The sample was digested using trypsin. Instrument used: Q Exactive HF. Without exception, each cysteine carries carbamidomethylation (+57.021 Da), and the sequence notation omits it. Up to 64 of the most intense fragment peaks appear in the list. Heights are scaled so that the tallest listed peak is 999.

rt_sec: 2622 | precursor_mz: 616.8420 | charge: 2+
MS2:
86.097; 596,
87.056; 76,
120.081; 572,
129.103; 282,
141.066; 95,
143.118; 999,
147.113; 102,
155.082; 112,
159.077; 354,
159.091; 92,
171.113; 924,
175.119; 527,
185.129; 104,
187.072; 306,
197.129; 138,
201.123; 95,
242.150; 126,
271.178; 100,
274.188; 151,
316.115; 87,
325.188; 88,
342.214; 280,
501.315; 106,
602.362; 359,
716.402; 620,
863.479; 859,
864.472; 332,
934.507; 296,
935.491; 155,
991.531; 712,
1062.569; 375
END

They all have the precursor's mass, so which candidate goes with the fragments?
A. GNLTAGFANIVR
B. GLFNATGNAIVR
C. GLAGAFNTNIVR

C
Matched b and y fragment ions: 3 for A, 4 for B and 11 for C.

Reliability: 99%
Ion assignments: imm(L/I) (86.097); imm(N) (87.056); imm(F) (120.081); a2 (143.118); b2 (171.113); y1 (175.119); int(LA) (185.129); b3 (242.150); y2 (274.188); y4 (501.315); y5 (602.362); y6 (716.402); y7 (863.479); y8 (934.507); y9 (991.531); y10 (1062.569)